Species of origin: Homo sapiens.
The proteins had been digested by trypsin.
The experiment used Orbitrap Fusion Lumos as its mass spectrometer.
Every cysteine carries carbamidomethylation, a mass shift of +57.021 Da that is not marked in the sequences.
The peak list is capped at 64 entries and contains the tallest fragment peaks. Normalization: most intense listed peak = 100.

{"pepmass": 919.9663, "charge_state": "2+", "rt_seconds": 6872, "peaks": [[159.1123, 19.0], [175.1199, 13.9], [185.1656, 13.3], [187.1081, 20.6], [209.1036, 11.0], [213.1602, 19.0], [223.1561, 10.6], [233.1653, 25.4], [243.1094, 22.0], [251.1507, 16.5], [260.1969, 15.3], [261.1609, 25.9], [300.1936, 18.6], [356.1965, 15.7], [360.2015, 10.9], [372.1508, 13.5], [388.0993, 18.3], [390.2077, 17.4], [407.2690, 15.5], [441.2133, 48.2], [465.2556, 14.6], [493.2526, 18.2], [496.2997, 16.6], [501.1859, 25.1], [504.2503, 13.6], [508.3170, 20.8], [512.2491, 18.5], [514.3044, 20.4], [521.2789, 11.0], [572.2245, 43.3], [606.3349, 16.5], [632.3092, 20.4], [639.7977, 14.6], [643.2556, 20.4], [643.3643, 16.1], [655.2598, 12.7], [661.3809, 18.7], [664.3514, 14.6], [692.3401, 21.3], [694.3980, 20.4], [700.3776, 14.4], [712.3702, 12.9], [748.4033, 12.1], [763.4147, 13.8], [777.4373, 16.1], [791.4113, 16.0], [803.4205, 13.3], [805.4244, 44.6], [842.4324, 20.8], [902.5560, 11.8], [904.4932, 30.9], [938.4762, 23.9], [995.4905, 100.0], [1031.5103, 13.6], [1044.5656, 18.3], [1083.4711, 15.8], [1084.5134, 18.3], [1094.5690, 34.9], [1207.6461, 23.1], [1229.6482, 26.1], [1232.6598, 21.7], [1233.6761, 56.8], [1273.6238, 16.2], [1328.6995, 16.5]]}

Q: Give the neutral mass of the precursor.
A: That works out to 1837.918 Da: (m/z − 1.00728) × 2.

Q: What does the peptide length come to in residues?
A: A total of 17 residues.

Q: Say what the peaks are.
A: 441.2133 (y4) | 512.2491 (y5) | 712.3702 (y7) | 938.4762 (y9) | 995.4905 (y10) | 1094.5690 (y11) | 1207.6461 (y12) | 261.1609 (b2) | 390.2077 (b3) | 504.2503 (b4) | 632.3092 (b5) | 233.1653 (a2) | 356.1965 (internal NQL)

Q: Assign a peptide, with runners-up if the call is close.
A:
1. LFENQLVGPESIAHIGD (99%)

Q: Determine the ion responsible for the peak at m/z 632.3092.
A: m/z 632.3092: b5, the first 5 residues (LFENQ), charge 1+.

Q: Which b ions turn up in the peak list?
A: b2, b3, b4 and b5.

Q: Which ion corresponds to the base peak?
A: m/z 995.4905, ion y10, the last 10 residues (GPESIAHIGD), charge 1+.

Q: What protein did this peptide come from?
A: Adipocyte plasma membrane-associated protein (APMAP, Q9HDC9), residues 94 to 110.